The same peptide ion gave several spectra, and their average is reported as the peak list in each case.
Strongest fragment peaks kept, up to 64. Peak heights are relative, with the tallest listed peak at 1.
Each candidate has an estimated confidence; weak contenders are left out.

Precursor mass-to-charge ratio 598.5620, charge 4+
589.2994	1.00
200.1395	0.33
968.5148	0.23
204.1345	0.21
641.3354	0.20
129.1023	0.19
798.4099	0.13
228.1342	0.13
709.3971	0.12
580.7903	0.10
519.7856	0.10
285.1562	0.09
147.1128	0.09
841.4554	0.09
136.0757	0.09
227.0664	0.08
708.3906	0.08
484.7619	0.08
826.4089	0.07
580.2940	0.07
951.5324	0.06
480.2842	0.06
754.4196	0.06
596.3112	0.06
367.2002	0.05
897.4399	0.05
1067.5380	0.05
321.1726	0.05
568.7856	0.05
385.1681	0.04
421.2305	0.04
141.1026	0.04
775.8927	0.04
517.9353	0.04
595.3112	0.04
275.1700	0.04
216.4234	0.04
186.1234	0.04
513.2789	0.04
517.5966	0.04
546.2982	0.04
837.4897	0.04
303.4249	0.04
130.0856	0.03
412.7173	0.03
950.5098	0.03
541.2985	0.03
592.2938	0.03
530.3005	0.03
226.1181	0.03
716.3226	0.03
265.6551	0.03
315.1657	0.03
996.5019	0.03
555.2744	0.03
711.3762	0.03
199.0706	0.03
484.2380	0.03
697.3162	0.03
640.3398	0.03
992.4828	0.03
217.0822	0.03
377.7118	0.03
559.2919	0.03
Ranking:
1. RLENQLSPATDVAVAPHSSAAKE (probable)
Chemical formula: C101H167N31O36 | Calculated monoisotopic mass: 2390.2190 Da | Explained intensity: 17% | Bonds covered: 9 of 22 | Order not fixed by the main ion series: R1-N4, P8-V12, P16-H17, S18-E23
Marked peaks:
b5(2+) 321.17
b6(2+) 377.71
b7-NH3(2+) 412.72
b7(2+) 421.23
b4 513.28
y16(3+) 517.60
y16(3+) isotope 517.94
y6 592.29
b5 641.34
b6 754.42
y16(2+) 775.89
y8 826.41
b7 841.46
y9 897.44
y10 996.50
y11 1067.54

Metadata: The specimen is from Escherichia coli. Fragmentation | HCD.